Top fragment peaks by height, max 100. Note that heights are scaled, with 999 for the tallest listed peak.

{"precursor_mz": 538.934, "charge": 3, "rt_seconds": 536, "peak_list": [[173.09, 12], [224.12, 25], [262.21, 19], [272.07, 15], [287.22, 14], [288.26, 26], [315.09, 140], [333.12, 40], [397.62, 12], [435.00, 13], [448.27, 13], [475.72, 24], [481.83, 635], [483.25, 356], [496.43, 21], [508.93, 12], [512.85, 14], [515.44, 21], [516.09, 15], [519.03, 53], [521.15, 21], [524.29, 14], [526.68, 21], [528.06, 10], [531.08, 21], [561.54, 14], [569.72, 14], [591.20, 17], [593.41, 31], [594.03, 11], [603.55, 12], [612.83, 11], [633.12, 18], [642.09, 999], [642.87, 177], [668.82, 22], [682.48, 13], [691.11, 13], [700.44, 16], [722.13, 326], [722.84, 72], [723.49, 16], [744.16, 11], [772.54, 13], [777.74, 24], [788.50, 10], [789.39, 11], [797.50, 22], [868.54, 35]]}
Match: ATC[Carbamidomethyl]PGRPVSQLGEDK (0.99)
Chemical formula: C66H111N21O24S | Explained intensity: 63% | Protein: CCHC-type domain-containing protein (28H13.350, Q586W3) | Species: Trypanosoma brucei | Precursor neutral mass: 1613.780 Da | Residues the ladder does not order: G5-K15
Fragment assignments: {"642.09": "y12^2", "481.83": "y13^3", "722.13": "y13^2", "315.09": "b3-18", "333.12": "b3", "593.41": "y11^2", "515.44": "y14^3"}

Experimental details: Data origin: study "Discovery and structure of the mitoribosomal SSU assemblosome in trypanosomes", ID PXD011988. In terms of species, the sample is from Trypanosoma brucei brucei TREU927. Sample details: strain: TREU927; material: affinity-purified mitoribosomal small subunit assembly intermediate. Digestion protease: trypsin. Instrument used: LTQ Orbitrap Elite. Fragment masses are of low resolution, good to about 0.5 m/z.